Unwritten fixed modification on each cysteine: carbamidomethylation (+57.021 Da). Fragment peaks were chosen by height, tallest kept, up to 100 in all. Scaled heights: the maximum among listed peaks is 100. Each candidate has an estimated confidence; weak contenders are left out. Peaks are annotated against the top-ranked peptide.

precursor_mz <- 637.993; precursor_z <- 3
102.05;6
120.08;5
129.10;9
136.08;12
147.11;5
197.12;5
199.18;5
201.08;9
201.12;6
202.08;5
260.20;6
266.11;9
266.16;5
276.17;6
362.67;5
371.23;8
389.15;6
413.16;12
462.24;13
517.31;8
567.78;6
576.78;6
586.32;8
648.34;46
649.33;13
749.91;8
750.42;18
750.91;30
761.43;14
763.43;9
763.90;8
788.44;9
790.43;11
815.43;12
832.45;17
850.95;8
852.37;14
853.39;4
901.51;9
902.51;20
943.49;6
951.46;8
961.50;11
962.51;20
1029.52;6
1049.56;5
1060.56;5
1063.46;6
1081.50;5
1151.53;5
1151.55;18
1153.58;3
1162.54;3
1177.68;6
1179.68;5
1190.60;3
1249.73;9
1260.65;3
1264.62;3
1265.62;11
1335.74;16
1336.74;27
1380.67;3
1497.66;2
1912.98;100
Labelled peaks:
| m/z | ion |
|---|---|
| 147.11 | y1 |
| 260.20 | y2 |
| 371.23 | y3-NH3 |
| 389.15 | int. MEQ |
| 517.31 | y4 |
| 648.34 | y5 |
| 761.43 | y6 |
| 815.43 | y7-NH3 |
| 832.45 | y7 |
| 943.49 | y8-H2O |
| 951.46 | b9 |
| 961.50 | y8 |
| 1060.56 | y9 |
| 1063.46 | b10-NH3 |
| 1151.55 | b11 |
| 1260.65 | y11 |
| 1264.62 | b12 |
Hits: {"SGNQHKAEVEAIMEQLK": 0.99}
Modifications: none
Molecular formula: C80H134N24O28S
Intensity explained: 26%
Backbone bonds with an ion: 9 of 16
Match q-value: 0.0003
Measured neutral mass: 1910.957 Da

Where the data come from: The biological material was derived from Sus scrofa domesticus. Digest: trypsin. The mass spectrometer was TripleTOF 5600.